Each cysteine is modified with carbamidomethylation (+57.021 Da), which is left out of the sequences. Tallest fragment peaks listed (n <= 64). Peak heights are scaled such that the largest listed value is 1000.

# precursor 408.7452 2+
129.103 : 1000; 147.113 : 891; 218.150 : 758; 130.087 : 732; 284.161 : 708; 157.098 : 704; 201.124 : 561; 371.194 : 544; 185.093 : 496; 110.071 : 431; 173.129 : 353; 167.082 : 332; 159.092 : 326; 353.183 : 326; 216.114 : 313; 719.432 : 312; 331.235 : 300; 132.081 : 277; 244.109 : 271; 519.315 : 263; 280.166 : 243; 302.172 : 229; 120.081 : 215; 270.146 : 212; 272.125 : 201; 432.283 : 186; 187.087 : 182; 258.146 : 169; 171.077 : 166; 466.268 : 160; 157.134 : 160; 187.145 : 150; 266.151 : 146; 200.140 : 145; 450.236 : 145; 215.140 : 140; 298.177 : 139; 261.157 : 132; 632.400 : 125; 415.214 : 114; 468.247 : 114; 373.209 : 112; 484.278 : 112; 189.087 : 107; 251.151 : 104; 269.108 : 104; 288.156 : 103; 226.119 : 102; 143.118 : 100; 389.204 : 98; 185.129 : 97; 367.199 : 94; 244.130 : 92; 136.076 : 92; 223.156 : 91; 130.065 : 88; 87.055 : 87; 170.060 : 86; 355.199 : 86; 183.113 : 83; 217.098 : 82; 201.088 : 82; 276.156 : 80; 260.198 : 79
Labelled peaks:
  129.103 y1-18
  130.087 y1-17
  147.113 y1
  157.098 a2
  157.134 internal-LA-28
  167.082 b2-18
  171.077 internal-ST-18
  185.093 b2
  185.129 internal-LA
  187.145 internal-TL-28
  189.087 internal-ST
  200.140 y2-18
  201.124 y2-17
  215.140 internal-TL
  218.150 y2
  270.146 internal-SLS-18
  280.166 b3-18
  284.161 internal-LST-18
  288.156 internal-SLS
  298.177 b3
  302.172 internal-LST
  331.235 y3
  367.199 b4-18
  373.209 internal-STLA
  389.204 internal-SLST
  432.283 y4
  468.247 b5-18
  519.315 y5
  632.400 y6
  719.432 y7
First choice: PSLSTLAK [confident, 99%]
Theoretical neutral mass: 815.4753 Da; Error: +0.7 ppm; Bond coverage: 7 of 7; Protein match: OmpA family protein (ompF, D5RC11); Position in protein: 92-99

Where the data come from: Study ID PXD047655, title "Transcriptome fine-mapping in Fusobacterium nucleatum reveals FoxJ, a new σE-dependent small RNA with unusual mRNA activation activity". In terms of species, the sample is from Fusobacterium nucleatum subsp. nucleatum ATCC 23726. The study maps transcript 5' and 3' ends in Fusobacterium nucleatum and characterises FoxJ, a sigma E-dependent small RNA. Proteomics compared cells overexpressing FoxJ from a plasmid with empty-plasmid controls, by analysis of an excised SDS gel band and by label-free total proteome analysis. Sample conditions: strain: ATCC 23726; material: cells; genome: NZ_CP028109.1. The peptides result from digestion with trypsin. Instrument and fragmentation method: Orbitrap Fusion, HCD.